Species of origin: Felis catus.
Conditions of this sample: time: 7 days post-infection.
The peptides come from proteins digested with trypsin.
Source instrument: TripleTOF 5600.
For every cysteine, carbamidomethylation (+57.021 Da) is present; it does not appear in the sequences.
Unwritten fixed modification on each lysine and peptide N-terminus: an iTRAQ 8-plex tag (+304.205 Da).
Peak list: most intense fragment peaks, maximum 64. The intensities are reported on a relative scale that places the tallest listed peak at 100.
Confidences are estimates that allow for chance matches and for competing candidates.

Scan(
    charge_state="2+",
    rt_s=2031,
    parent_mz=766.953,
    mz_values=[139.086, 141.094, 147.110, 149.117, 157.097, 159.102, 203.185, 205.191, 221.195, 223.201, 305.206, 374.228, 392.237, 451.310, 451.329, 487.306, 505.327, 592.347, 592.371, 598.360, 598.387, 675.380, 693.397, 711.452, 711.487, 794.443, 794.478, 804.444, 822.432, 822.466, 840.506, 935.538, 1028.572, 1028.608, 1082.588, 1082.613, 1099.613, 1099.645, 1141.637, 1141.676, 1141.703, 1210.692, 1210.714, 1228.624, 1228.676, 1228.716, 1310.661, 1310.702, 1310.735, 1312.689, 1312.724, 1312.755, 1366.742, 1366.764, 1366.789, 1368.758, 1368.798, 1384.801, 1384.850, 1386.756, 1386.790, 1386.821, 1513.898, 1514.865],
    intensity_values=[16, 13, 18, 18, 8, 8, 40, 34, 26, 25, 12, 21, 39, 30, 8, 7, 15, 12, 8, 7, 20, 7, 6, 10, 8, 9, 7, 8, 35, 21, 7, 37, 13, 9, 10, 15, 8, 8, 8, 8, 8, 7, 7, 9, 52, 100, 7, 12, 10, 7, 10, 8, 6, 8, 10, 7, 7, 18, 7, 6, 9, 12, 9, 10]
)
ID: SLSTEIFK, 0.50; SLSTELFK, 0.50
Ion assignments for the first candidate: b1 = 392.24, b6 = 935.54, y1 = 451.31, b5 = 822.47, y2 = 598.39, b2 = 505.33, b7 = 1082.61, y6 = 1028.61, y7 = 1141.68, b3 = 592.37, b5-H2O = 804.44, y4 = 840.51, b4 = 693.40